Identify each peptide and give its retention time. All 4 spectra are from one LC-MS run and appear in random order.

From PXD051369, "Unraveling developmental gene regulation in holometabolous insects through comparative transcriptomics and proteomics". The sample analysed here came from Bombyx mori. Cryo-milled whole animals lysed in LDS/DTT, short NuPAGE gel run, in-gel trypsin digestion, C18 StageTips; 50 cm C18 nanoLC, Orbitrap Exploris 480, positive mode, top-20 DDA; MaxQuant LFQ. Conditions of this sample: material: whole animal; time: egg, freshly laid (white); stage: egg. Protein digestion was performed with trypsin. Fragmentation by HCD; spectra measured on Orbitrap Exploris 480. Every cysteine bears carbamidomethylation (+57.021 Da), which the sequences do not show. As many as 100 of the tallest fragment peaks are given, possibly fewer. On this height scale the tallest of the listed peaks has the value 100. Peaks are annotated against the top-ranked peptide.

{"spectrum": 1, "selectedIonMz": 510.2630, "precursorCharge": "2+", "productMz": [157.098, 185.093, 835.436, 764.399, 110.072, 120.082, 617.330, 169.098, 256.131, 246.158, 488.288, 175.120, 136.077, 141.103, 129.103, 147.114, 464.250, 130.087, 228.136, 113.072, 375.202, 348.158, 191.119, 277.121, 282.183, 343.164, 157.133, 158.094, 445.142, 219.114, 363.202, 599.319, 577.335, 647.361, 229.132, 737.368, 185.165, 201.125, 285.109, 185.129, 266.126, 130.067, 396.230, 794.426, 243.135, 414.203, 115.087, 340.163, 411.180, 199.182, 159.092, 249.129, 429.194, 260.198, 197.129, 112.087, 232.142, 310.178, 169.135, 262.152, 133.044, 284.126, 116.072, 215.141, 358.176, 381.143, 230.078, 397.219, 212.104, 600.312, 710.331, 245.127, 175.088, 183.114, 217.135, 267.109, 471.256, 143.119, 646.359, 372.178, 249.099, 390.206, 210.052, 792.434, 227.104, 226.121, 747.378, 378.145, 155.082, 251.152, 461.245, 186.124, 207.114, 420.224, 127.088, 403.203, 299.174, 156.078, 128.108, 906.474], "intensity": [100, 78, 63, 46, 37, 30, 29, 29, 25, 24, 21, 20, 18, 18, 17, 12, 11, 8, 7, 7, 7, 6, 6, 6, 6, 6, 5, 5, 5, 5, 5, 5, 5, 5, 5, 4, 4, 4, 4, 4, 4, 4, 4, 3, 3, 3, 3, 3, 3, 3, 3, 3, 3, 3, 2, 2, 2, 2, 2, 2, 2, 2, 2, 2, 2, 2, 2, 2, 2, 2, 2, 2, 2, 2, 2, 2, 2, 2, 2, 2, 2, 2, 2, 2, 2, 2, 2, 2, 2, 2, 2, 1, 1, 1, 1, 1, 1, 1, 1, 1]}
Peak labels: 175.120 y1 +R, 246.158 y2 +A, 375.202 y3 +E, 488.288 y4 +L, 617.330 y5 +E, 764.399 y6 +F, 835.436 y7 +A, 906.474 y8 +A, 185.093 b2 +[Delta:H(2)C(2)]-SA, 256.131 b3 +A, 403.203 b4 +F, 158.094 y1-17, 229.132 y2-17, 358.176 y3-17, 471.256 y4-17, 599.319 y5-18, 747.378 y6-17, 157.098 a2, 228.136 a3, 191.119 int(AF-28), 215.141 int(EL-28), 219.114 int(AF), 243.135 int(EL), 277.121 int(FE), 348.158 int(AFE), 372.178 int(ELE), 390.206 int(FEL), 461.245 int(AFEL), 112.087 imm. R-17, 120.082 imm. F
Suggested sequence: [Delta:H(2)C(2)]-SAAFELEAR
Assignment confidence: 85%
Competing matches: -
Eluted at 73.2 min

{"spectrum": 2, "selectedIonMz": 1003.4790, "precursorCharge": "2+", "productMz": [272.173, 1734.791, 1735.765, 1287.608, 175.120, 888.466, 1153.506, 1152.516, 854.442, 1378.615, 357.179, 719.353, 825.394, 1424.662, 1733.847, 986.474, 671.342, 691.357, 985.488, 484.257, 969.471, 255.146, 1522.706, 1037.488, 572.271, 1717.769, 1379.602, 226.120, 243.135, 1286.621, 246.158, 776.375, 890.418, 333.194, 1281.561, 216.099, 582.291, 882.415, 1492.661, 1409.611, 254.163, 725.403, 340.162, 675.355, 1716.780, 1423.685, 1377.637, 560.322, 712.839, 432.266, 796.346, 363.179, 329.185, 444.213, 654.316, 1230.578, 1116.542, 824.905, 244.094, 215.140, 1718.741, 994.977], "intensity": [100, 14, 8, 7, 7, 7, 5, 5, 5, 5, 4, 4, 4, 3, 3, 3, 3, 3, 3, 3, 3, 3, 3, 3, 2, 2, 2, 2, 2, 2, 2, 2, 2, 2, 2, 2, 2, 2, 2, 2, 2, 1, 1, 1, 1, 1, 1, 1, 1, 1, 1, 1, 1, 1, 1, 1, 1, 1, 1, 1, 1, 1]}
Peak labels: 175.120 y1 +R, 272.173 y2 +P, 484.257 y4 +PD, 725.403 y6 +QL, 854.442 y7 +E, 969.471 y8 +N[Deamidated], 1116.542 y9 +F, 1230.578 y10 +N, 1287.608 y11 +G, 1424.662 y12 +H, 712.839 y12^2, 825.394 y14^2 +PQ, 882.415 y15^2 +N, 243.135 b2 +LE, 357.179 b3 +N, 582.291 b5 +PQ, 719.353 b6 +H, 776.375 b7 +G, 890.418 b8 +N, 1037.488 b9 +F, 1152.516 b10 +N[Deamidated], 1281.561 b11 +E, 1409.611 b12 +Q, 1522.706 b13 +L, 1734.791 b15 +PD, 254.163 y2-18, 255.146 y2-17, 1716.780 b15-18, 1717.769 b15-17, 215.140 a2, 329.185 a3, 691.357 a6, 216.099 int(EN-28), 226.120 int(PQ), 244.094 int(EN), 340.162 int(NPQ), 363.179 int(PQH)
Suggested sequence: LENPQHGNFN[Deamidated]EQLPDPR
Assignment confidence: 99%
Competing matches: -
Eluted at 63.2 min

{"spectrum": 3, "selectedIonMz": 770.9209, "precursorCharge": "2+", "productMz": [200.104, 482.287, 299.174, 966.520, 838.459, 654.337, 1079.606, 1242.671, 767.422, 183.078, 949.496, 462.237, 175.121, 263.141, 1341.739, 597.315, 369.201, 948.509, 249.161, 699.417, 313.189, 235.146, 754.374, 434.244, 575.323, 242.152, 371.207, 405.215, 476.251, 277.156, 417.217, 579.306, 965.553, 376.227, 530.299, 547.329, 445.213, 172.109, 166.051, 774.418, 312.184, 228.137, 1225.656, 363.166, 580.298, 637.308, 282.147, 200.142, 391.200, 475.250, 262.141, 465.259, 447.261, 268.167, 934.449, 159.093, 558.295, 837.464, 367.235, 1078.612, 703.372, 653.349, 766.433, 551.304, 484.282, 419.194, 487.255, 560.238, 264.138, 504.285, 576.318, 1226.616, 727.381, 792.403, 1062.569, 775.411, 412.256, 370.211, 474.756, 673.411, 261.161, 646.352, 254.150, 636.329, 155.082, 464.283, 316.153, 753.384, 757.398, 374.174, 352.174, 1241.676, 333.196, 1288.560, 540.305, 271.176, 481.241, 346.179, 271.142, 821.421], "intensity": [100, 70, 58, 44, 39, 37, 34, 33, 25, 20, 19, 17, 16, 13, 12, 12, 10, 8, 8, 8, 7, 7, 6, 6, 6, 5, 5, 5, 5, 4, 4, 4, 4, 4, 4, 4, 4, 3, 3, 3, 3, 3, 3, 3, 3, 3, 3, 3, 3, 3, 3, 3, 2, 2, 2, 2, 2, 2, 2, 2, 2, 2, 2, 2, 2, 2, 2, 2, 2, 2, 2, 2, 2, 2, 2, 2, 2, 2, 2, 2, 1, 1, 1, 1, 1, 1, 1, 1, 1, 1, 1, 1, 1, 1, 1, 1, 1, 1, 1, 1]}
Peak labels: 175.121 y1 +R, 312.184 y2 +H, 369.201 y3 +G, 482.287 y4 +L, 597.315 y5 +N[Deamidated], 654.337 y6 +G, 767.422 y7 +I, 838.459 y8 +A, 966.520 y9 +Q, 1079.606 y10 +I, 540.305 y10^2, 1242.671 y11 +Y, 1341.739 y12 +V, 200.104 b2 +AQ, 299.174 b3 +V, 462.237 b4 +Y, 575.323 b5 +I, 774.418 b7 +QA, 352.174 y3-17, 465.259 y4-17, 637.308 y6-17, 949.496 y9-17, 475.250 y9-17^2, 1062.569 y10-17, 183.078 b2-17, 282.147 b3-17, 445.213 b4-17, 558.295 b5-17, 757.398 b7-17, 172.109 a2, 271.176 a3, 434.244 a4, 547.329 a5, 200.142 int(QV-28), 228.137 int(QV), 235.146 int(VY-28), 242.152 int(IQ), 249.161 int(YI-28), 263.141 int(VY), 277.156 int(YI), 313.189 int(IQA), 370.211 int(QAIG), 376.227 int(VYI), 391.200 int(QVY), 405.215 int(YIQ), 476.251 int(YIQA), 504.285 int(QVYI)
Suggested sequence: AQVYIQAIGN[Deamidated]LGHR
Assignment confidence: 99%
Competing matches: -
Eluted at 79.5 min

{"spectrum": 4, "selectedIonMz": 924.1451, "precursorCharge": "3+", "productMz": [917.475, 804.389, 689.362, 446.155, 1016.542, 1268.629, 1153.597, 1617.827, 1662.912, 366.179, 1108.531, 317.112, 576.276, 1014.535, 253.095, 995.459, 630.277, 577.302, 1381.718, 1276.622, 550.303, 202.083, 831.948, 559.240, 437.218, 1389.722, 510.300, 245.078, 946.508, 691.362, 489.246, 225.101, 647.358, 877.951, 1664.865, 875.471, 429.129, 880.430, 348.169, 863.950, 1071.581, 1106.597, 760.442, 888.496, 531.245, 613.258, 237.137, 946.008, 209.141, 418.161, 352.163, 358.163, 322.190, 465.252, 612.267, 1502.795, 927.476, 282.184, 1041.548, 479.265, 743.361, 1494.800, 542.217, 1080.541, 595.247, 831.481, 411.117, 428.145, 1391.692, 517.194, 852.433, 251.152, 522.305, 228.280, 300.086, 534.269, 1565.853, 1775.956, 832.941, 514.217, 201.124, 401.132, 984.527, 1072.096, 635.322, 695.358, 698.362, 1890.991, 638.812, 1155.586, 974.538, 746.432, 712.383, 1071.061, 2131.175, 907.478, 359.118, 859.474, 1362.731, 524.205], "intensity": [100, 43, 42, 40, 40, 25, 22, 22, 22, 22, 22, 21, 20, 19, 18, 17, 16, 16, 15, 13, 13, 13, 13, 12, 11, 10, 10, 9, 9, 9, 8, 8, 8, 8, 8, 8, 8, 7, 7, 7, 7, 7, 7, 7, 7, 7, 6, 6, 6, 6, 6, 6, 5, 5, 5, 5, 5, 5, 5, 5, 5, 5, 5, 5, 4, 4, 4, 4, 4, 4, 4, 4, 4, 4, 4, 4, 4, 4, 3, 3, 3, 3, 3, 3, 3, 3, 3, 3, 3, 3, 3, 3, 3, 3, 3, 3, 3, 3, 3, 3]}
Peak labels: 489.246 y4, 576.276 y5 +S, 689.362 y6 +I, 804.389 y7 +D, 917.475 y8 +L, 1016.542 y9 +V, 1153.597 y10 +H, 577.302 y10^2, 1268.629 y11 +D, 1381.718 y12 +I, 691.362 y12^2, 1494.800 y13 +I, 1565.853 y14 +A, 1662.912 y15 +P, 831.948 y15^2, 1775.956 y16 +L, 888.496 y16^2, 1890.991 y17 +D, 946.008 y17^2, 1014.535 y18^2 +H, 1106.597 y20^2 +AL, 202.083 b2 +SN, 317.112 b3 +D, 446.155 b4 +E, 559.240 b5 +I, 630.277 b6 +A, 743.361 b7 +L, 880.430 b8 +H, 995.459 b9 +D, 1108.531 b10 +L, 1276.622 b12 +PA, 638.812 b12^2, 1389.722 b13 +I, 695.358 b13^2, 1502.795 b14 +I, 1617.827 b15 +D, 877.951 b16^2 +H, 927.476 b17^2 +V, 1041.548 b19^2 +LD, 300.086 b3-17, 428.145 b4-18, 429.129 b4-17, 542.217 b5-17, 612.267 b6-18, 613.258 b6-17, 418.161 a4, 531.245 a5, 1080.541 a10, 201.124 int(IS), 209.141 int(HV-28), 225.101 int(HD-28), 237.137 int(HV), 245.078 int(DE), 251.152 int(LH), 253.095 int(HD), 282.184 int(LPA), 322.190 int(ALH), 352.163 int(DHV), 358.163 int(DEI), 366.179 int(LHD), 437.218 int(ALHD), 465.252 int(IDHV), 479.265 int(LHDL), 647.358 int(PAIIDH), 946.508 y17^2+i
Suggested sequence: SNDEIALHDLPAIIDHVLDISGQER
Assignment confidence: 99%
Competing matches: -
Eluted at 114.2 min